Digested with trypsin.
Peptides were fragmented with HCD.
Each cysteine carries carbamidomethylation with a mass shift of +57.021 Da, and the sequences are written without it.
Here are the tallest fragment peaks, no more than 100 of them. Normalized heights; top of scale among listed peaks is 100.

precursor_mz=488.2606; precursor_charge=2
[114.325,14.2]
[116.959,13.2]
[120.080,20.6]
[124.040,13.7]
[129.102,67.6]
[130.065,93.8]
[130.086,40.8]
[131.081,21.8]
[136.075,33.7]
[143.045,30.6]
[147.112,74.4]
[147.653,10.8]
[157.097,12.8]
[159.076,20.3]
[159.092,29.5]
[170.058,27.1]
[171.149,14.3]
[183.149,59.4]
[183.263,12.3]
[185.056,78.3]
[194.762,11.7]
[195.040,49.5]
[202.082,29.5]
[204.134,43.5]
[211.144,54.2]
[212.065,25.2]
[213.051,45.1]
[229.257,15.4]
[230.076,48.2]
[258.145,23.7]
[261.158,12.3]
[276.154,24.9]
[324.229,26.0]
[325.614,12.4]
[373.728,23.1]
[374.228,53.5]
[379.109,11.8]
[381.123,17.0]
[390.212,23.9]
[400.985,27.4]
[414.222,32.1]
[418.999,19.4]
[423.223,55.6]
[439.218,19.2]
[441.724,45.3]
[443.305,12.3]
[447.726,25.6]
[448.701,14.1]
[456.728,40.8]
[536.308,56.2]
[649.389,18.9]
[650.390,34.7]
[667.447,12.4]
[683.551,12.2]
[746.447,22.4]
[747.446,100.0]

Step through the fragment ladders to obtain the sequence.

The neutral mass of the precursor (m/z 488.2606, 2+) is 974.507 Da.

y ions in order from the C-terminus, measured from water plus a proton (19.018):
y1 147.112: +128.094 = K
y2 276.154: +129.042 = E
y3 423.223: +147.069 = F
y4 536.308: +113.085 = L/I
y5 649.389: +113.081 = L/I
y6 746.447: +97.058 = P
How far from the last y ion to MH+? 229.07 = a gap consistent with D + N

Reading, N- to C-terminus: [229.07 Da]PLLFEK (unresolved stretches are given as masses). Each L may be isoleucine.

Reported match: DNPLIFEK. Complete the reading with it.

The gap of 229.07 is DN, calculated 229.070.
Whole peptide: calculated 974.507 Da, measured 974.507.

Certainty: 0.99
Fragment annotation:
- Imm-F, 120.080
- y1-H2O, 129.102
- y1-NH3, 130.086
- y1, 147.112
- a2, 202.082
- b2-H2O, 212.065
- b2-NH3, 213.051
- b2, 230.076
- y2-H2O, 258.145
- y2, 276.154
- int(PLI), 324.229
- y6++, 373.728
- y3, 423.223
- y4, 536.308
- y5, 649.389
- y6, 746.447